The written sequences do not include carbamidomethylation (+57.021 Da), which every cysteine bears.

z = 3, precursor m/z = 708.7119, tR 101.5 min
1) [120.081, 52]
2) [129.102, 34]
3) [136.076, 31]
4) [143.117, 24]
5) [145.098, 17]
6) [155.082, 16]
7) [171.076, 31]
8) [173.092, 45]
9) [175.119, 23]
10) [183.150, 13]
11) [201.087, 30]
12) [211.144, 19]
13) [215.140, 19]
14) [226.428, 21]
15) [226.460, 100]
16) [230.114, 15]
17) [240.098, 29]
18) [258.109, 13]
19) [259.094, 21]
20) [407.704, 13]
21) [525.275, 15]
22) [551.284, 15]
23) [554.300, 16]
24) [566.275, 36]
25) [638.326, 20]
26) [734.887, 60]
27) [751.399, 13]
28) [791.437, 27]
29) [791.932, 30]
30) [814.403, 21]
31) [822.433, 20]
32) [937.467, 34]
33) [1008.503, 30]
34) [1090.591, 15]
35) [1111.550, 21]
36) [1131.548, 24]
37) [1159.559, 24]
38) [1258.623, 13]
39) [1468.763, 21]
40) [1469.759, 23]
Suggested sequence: AEQTILPLVDEALQH(+15.99)TTTK (prob. 35%); else anything else (prob. 65%)
Neutral mass: 2123.114 Da
Fragment annotation: y10 at 1159.559, y11 at 1258.623, y13 at 1468.763, y13²⁺ at 734.887, y14²⁺ at 791.437, b2 at 201.087, y1-H2O at 129.102, b5-H2O at 525.275, a2 at 173.092, y14²⁺ 13C at 791.932, y13 13C at 1469.759

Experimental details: In terms of species, the sample is from Homo sapiens. The study develops injectable hydrogels from decellularized human placental extracellular matrix, with and without tannic acid crosslinking, for wound healing. Proteomics was used to characterise the protein content of the decellularized placental matrix; the runs form no compared groups. Proteolysis: trypsin. Instrument of acquisition: Orbitrap Exploris 480.